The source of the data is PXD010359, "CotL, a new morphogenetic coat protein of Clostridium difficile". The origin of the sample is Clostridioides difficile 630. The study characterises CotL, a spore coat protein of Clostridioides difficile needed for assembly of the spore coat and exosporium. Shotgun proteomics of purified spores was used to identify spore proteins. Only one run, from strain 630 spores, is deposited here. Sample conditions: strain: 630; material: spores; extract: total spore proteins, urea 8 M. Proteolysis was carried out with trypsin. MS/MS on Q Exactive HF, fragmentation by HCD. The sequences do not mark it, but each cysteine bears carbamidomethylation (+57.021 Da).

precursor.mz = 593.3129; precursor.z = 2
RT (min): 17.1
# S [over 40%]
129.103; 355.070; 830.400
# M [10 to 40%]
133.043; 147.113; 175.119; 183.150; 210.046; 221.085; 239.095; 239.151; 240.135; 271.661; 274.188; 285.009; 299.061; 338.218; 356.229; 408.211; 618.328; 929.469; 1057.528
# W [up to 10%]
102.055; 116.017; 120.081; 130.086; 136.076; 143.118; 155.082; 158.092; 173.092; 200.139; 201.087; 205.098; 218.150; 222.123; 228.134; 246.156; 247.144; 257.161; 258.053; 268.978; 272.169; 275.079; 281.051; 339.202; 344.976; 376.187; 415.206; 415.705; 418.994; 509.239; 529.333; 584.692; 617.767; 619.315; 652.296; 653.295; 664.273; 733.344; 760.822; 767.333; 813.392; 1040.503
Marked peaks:
- 175.119: y1
- 274.188: y2
- 733.344: y6
- 830.400: y7
- 415.705: y7^2
- 929.469: y8
- 1057.528: y9
- 257.161: b2
- 356.229: b3
- 158.092: y1-NH3
- 1040.503: y9-NH3
- 239.151: b2-H2O
- 240.135: b2-NH3
- 338.218: b3-H2O
- 339.202: b3-NH3
- 102.055: E immonium
Top candidate: KQVPDTNEVR
Probability: 99%
Bonds covered: 6 of 9 | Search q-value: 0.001 | Protein match: Electron transfer flavoprotein small subunit (etfB1, Q188I4) | Location: 8-17 | Species: Clostridioides difficile | Peptide ends: one end was not made by the enzyme